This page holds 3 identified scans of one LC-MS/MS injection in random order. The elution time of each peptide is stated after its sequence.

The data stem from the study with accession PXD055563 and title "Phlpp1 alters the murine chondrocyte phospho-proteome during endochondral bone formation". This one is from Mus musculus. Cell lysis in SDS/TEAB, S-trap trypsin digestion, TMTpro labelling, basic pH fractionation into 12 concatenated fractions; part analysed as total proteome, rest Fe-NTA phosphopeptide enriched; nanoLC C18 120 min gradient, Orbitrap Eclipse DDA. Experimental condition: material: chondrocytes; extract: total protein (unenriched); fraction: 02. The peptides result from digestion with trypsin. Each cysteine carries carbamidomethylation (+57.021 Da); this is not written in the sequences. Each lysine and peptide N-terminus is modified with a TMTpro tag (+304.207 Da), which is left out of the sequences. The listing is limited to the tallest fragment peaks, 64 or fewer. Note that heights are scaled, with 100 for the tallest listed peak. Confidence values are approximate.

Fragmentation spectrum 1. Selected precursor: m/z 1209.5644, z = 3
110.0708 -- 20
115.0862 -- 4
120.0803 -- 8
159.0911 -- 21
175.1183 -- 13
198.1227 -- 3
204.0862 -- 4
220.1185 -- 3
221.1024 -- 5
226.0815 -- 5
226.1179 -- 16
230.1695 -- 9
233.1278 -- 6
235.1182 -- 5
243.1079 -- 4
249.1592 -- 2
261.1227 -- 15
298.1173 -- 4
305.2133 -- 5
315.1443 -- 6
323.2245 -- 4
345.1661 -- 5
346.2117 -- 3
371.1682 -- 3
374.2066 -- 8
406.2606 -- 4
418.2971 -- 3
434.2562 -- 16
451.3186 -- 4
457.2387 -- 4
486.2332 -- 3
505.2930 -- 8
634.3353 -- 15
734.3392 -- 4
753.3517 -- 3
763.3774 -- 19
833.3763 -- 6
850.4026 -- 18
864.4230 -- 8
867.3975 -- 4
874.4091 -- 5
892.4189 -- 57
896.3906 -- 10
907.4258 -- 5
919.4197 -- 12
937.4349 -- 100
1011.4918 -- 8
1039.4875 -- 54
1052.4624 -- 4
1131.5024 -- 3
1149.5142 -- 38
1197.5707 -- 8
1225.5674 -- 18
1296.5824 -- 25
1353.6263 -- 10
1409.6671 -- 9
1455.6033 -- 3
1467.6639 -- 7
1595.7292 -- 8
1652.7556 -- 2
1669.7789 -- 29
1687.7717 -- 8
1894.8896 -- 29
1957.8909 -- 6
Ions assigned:
- immonium H, 110.07
- immonium F, 120.08
- immonium W, 159.09
- y(1), 175.12
- y(3)(2+), 226.12
- int HP, 235.12
- int QN, 243.11
- y(4)-NH3(2+), 261.12
- intact tag, 305.21
- int WQ, 315.14
- int QNQ, 371.17
- int PYI, 374.21
- a(1), 406.26
- b(1), 434.26
- int PQPY, 486.23
- b(2), 505.29
- b(3), 634.34
- y(7), 753.35
- b(4), 763.38
- y(8)-NH3, 833.38
- y(8), 850.40
- a(5), 864.42
- b(5)-H2O, 874.41
- b(5), 892.42
- y(9)-H2O, 919.42
- y(9), 937.43
- a(6), 1011.49
- b(6), 1039.49
- y(10), 1052.46
- y(11)-H2O, 1131.50
- y(11), 1149.51
- a(7), 1197.57
- b(7), 1225.57
- y(12), 1296.58
- b(8), 1353.63
- y(13), 1409.67
- b(9), 1467.66
- b(10), 1595.73
- y(15)-NH3, 1652.76
- y(15), 1669.78
- y(17), 1894.89
- b(13), 1957.89
Assignment: EAEEEFWQNQHPQPYIFPDSPGGTSFER, 0.99
RT (min): 97.3

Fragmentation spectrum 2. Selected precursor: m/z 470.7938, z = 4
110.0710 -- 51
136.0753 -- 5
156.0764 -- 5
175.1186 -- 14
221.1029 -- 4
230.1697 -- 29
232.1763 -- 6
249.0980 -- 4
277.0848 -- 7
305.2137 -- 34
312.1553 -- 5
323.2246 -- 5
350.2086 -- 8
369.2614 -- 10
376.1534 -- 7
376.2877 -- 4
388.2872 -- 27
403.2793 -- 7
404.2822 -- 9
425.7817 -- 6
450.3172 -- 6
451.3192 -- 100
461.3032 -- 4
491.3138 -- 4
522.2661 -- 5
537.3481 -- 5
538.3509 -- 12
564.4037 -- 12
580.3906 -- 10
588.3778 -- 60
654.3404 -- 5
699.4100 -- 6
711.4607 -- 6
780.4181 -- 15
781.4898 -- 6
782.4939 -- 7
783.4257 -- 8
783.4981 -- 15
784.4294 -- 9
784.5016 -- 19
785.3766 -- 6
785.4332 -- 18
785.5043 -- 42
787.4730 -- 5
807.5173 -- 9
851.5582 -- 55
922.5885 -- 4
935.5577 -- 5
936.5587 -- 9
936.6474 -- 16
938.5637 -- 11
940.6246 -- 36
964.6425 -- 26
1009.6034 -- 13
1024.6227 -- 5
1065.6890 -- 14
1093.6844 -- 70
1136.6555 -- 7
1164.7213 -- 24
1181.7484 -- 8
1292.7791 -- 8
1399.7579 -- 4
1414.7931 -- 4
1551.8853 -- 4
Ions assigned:
- immonium H, 110.07
- intact tag, 305.21
- y(3)-NH3(2+), 350.21
- b(1)(2+), 369.26
- y(1), 451.32
- y(2), 588.38
- y(3)-NH3, 699.41
- y(4), 787.47
- b(2), 851.56
- a(3), 936.65
- b(3), 964.64
- a(4), 1065.69
- b(4), 1093.68
- b(5), 1164.72
- b(6), 1292.78
Assignment: KNLEAQHK, 0.99
RT (min): 40.2

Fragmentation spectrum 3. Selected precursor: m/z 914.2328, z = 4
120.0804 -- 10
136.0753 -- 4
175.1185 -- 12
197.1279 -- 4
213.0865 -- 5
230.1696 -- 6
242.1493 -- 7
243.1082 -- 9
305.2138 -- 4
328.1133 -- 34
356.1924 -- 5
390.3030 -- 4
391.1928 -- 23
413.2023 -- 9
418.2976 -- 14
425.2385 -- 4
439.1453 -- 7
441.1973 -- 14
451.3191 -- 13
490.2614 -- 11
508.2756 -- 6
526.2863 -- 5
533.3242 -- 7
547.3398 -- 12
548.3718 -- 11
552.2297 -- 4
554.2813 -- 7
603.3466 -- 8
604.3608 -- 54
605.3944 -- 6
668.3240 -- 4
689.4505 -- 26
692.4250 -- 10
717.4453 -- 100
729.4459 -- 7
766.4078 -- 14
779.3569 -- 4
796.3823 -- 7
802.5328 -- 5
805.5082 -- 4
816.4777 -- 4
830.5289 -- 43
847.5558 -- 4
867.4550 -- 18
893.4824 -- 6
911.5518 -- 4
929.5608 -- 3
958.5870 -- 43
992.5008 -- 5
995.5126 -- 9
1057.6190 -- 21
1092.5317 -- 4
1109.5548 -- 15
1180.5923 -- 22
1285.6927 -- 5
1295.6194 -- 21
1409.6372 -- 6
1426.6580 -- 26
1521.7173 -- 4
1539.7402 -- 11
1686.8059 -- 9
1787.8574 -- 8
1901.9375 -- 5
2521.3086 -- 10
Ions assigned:
- immonium F, 120.08
- immonium Y, 136.08
- y(1), 175.12
- int PD, 213.09
- int IQ, 242.15
- int NQ, 243.11
- intact tag, 305.21
- int PDD, 328.11
- int INQ, 356.19
- a(1), 390.30
- y(3), 391.19
- b(1), 418.30
- int PDDL, 441.20
- y(4), 490.26
- b(2), 547.34
- int PDDLI, 554.28
- y(5), 603.35
- b(3), 604.36
- int PDDLIN, 668.32
- a(4), 689.45
- b(4), 717.45
- y(6), 766.41
- a(5), 802.53
- b(5), 830.53
- y(7), 867.46
- b(6), 958.59
- y(8), 995.51
- y(9)-NH3, 1092.53
- y(9), 1109.55
- y(10), 1180.59
- b(9), 1285.69
- y(11), 1295.62
- y(12)-NH3, 1409.64
- y(12), 1426.66
- y(13), 1539.74
- y(14), 1686.81
- y(15), 1787.86
Assignment: LEGLIQPDDLINQLTFIMDANQTYLVSER, 0.99
Likely also present: DIPVSLQPVLDTLLQLSGPK, 3+, precursor 914.55. Ions: y(1) 451.32, b(2) 533.32, y(2) 548.37, y(3) 605.39, y(4) 692.43, b(4) 729.45, y(5) 805.51, b(5) 816.48, b(6) 929.56, b(7) 1057.62
RT (min): 133.5